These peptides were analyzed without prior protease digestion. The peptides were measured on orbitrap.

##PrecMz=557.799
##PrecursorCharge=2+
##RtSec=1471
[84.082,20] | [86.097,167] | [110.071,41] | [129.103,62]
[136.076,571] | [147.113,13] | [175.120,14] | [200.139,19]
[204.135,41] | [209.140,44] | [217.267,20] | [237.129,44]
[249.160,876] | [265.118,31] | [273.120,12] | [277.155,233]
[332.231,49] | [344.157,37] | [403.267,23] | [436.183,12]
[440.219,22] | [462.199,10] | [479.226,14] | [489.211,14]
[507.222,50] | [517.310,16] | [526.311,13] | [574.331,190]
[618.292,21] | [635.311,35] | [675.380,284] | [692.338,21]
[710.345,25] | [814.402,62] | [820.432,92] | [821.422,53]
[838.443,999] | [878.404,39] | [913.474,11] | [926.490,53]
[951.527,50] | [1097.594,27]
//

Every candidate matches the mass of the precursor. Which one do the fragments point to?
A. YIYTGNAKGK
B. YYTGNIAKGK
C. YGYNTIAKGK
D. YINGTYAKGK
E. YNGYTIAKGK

YIYTGNAKGK (A).

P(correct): 99%
Annotated peaks:
imm(K-NH3): 84.082
imm(L/I): 86.097
y1-H2O: 129.103
imm(Y): 136.076
y1: 147.113
int(AK): 200.139
y2: 204.135
a2: 249.160
int(YT): 265.118
int(TGN): 273.120
b2: 277.155
y3: 332.231
int(TGNA): 344.157
y4: 403.267
int(YTGN): 436.183
b3: 440.219
y5: 517.310
y6: 574.331
y7: 675.380
y8-H2O: 820.432
y8-NH3: 821.422
y8: 838.443
y9: 951.527